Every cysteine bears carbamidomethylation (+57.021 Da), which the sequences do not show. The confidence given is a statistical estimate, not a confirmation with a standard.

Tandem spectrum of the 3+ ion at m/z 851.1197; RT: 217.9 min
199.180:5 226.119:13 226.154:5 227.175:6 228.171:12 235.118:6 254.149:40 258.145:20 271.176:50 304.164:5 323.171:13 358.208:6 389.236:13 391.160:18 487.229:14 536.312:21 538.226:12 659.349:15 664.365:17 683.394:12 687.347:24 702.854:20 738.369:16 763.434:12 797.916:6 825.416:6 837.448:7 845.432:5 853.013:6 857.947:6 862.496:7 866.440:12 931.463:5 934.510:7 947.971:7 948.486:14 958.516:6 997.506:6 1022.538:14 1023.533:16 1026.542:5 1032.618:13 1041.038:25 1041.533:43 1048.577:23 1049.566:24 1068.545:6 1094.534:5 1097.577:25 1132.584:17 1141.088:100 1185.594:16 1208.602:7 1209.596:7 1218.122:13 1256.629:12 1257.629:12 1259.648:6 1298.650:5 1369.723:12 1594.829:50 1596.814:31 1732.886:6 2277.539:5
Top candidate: (+43.01)-VKSLSVYHPQLAYCVVQFLEK [probable]
Modifications: carbamylation on the N-terminus
Molecular formula: C118H183N29O32S
Neutral mass: 2550.337 Da
Fragment matches: int(PQ) (226.119), int(HP) (235.118), b2-NH3 (254.149), y2-H2O (258.145), b2 (271.176), b3 (358.208), y3 (389.236), int(SVYH) (487.229), y4 (536.312), y5 (664.365), y6 (763.434), y13++ (797.916), b14++ (845.432), y14-NH3++ (857.947), y7 (862.496), y14++ (866.440), y15++ (947.971), y16++ (997.506), y8 (1022.538), y8 isotope (1023.533), y17++ (1041.038), y17++ isotope (1041.533), y18++ (1097.577), y19-NH3++ (1132.584), y19++ (1141.088), y9 (1185.594), y10 (1256.629), y10 isotope (1257.629), y11 (1369.723), y13 (1594.829)

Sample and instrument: Sample origin: Homo sapiens. The sample: strain: LoVo. Digestion of the proteins employed trypsin. The experiment used HCD for fragmentation.